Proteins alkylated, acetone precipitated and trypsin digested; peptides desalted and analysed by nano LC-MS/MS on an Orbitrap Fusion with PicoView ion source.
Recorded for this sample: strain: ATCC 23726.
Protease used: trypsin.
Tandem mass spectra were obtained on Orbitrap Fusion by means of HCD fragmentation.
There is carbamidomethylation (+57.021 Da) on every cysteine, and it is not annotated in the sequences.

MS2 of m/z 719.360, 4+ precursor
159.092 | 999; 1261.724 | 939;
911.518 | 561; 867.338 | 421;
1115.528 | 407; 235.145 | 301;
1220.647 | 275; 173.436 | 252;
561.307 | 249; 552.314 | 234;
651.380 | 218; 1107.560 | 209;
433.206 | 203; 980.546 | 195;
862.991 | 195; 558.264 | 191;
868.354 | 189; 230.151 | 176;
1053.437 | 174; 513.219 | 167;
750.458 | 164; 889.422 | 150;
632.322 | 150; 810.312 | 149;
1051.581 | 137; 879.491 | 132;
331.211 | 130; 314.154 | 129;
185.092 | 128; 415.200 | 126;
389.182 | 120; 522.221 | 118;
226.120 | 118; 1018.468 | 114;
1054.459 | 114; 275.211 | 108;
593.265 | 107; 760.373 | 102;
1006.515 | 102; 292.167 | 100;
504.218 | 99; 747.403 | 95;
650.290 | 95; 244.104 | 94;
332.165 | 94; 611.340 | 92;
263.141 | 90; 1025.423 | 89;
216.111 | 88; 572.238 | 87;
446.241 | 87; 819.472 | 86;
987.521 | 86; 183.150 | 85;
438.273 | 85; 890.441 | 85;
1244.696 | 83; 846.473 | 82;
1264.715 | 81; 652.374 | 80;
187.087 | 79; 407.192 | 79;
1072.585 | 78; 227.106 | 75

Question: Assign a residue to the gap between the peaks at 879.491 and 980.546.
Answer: Here the gap is 101.055, a match for threonine (T) with its residue mass of 101.048.

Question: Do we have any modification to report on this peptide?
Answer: The answer is no.

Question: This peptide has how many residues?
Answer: 25 amino acid residues.

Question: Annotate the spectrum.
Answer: y2+ = 275.211; y3+ = 438.273; y4+ = 552.314; y5+ = 651.380; y6+ = 750.458; y7+ = 879.491; y8+ = 980.546; y9+ = 1051.581; y11+ = 1261.724; y14++ = 819.472; y15++ = 862.991; y16++ = 911.518; b3+ = 407.192; b4+ = 522.221; b5+ = 593.265; b6+ = 650.290; b7+ = 810.312; b8+ = 867.338; y11-NH3+ = 1244.696; b2-H2O+ = 226.120; b2-NH3+ = 227.106; b3-H2O+ = 389.182; b4-H2O+ = 504.218; internal-PS = 185.092; internal-TK = 230.151; internal-KY = 292.167; internal-PSF-H2O = 314.154; internal-PSF = 332.165; internal-PSFTK = 561.307; internal-PIATEV = 611.340; imm. W = 159.092

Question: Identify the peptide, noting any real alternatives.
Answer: DKYDAGCGWPSFTKPIATEVVNYKK
P(correct): 0.99
Runners-up: none found

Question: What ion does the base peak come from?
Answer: The peak at m/z 159.092 is assigned to imm. W, which represents the immonium ion of tryptophan.